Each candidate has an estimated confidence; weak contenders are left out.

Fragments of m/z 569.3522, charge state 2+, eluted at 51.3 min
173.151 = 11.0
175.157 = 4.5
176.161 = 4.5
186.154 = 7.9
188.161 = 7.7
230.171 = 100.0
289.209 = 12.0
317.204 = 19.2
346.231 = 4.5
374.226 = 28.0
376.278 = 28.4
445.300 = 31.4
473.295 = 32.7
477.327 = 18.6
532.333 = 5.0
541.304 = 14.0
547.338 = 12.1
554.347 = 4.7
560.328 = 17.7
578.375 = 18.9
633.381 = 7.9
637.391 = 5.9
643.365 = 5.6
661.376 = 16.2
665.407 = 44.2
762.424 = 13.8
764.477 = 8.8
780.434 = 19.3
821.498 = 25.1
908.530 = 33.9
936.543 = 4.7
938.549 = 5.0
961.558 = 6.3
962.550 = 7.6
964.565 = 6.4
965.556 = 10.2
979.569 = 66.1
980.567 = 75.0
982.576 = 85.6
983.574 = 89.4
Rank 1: (tmt)-SGVSTTK(tmt)
Confidence: 0.99
Mods: a TMT 6/10/11-plex tag on the N-terminus and a TMT 6/10/11-plex tag on K7
Monoisotopic mass: 1136.6807 Da
Precursor error: +8.0 ppm
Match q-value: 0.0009
Source protein: Putative cell wall binding repeat 2-containing protein (Dhaf_4483, B8FWI6)
Species: Desulfitobacterium hafniense
Measured neutral mass: 1136.690 Da
Cleavage: one end was not made by the enzyme
Fragment matches: 230.171: whole tag; 289.209: a1; 317.204: b1; 346.231: a2; 374.226: b2; 376.278: y1; 445.300: a3; 473.295: b3; 477.327: y2; 532.333: a4; 560.328: b4; 578.375: y3; 633.381: a5; 643.365: b5-H2O; 661.376: b5; 665.407: y4; 762.424: b6; 764.477: y5; 821.498: y6

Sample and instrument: The analysed material came from Desulfitobacterium hafniense DCB-2. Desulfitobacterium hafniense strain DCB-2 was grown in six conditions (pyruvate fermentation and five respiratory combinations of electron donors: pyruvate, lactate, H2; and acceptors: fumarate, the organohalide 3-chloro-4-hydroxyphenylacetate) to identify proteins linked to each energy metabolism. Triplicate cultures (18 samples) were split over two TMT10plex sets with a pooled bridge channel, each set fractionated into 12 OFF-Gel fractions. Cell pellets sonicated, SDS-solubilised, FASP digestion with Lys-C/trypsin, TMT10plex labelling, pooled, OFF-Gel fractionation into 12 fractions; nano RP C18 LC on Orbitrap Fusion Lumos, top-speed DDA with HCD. Conditions of this sample: strain: DCB-2; material: cells; extract: OFF-Gel peptide fraction; fraction: 12. enzyme=trypsin. Instrument: Orbitrap Fusion Lumos (fragmentation by HCD).